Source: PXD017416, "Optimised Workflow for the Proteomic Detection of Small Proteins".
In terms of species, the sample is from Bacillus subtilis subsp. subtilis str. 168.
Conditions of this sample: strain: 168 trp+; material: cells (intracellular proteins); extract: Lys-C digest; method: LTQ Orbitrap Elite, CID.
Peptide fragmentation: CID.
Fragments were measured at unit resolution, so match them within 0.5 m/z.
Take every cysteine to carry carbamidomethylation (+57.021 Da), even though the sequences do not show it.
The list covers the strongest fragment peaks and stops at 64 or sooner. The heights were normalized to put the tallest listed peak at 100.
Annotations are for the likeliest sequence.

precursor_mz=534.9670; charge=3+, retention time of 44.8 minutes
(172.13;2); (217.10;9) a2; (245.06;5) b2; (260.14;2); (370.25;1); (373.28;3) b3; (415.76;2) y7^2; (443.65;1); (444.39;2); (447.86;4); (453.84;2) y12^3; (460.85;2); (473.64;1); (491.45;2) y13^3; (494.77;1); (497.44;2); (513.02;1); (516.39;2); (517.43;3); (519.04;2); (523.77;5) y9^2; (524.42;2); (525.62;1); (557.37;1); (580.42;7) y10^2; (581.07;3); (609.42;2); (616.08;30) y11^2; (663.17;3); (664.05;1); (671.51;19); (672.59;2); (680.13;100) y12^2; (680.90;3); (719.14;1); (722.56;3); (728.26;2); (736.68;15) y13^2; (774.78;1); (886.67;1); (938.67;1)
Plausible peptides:
1) MIQAITDALRTELK: 99%
Formula: C69H123N19O22S
Calculated monoisotopic mass: 1601.8811 Da
Error: -1.2 ppm
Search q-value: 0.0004
Protein match: Pyruvate dehydrogenase E1 component subunit beta (pdhB, P21882)
Observed mass: 1601.879 Da
Termini: one end was not made by the enzyme
Order taken from the database: T6-D7, A8-K14